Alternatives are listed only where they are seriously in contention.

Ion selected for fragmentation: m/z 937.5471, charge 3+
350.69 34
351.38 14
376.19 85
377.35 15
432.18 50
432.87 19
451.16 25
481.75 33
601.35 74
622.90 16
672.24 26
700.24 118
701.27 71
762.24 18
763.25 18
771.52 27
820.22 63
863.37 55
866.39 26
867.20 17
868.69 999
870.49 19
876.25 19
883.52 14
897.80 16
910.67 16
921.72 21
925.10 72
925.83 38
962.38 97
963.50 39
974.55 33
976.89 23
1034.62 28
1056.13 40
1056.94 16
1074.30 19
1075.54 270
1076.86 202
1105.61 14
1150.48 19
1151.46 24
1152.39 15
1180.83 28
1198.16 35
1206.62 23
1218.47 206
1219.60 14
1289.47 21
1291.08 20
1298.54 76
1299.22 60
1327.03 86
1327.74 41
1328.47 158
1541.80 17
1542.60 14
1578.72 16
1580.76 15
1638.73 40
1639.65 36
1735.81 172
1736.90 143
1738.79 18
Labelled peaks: 451.16 -> y1, 1541.80 -> y8, 771.52 -> y8++, 1638.73 -> y9, 820.22 -> y9++, 1735.81 -> y10, 868.69 -> y10++, 925.10 -> y11++, 974.55 -> y12++, 1056.13 -> y13++, 1218.47 -> y16++, 376.19 -> b1, 601.35 -> b3, 700.24 -> b4, 863.37 -> b5, 962.38 -> b6, 1075.54 -> b7, 1180.83 -> b16++, 866.39 -> y2-NH3, 672.24 -> a4, 377.35 -> b1 M+1, 867.20 -> y2-NH3 M+1, 963.50 -> b6 M+1, 1542.60 -> y8 M+1, 1639.65 -> y9 M+1, 1736.90 -> y10 M+1
Candidates:
1) (+304.21)-APQVYVLPPPAEEMTK(+304.21)K(+304.21) (prob. 99%)
Calculated mass: 2809.6234 Da; Mass error: -1.4 ppm; Bond coverage: 9 of 16; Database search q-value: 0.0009; Neutral mass: 2809.619 Da

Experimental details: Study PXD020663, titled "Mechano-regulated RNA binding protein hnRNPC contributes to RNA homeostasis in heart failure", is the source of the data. The sample originates from Homo sapiens. Digest: trypsin. Acquisition: CID on Orbitrap Fusion Lumos. Fragments were measured at unit resolution, so match them within 0.5 m/z.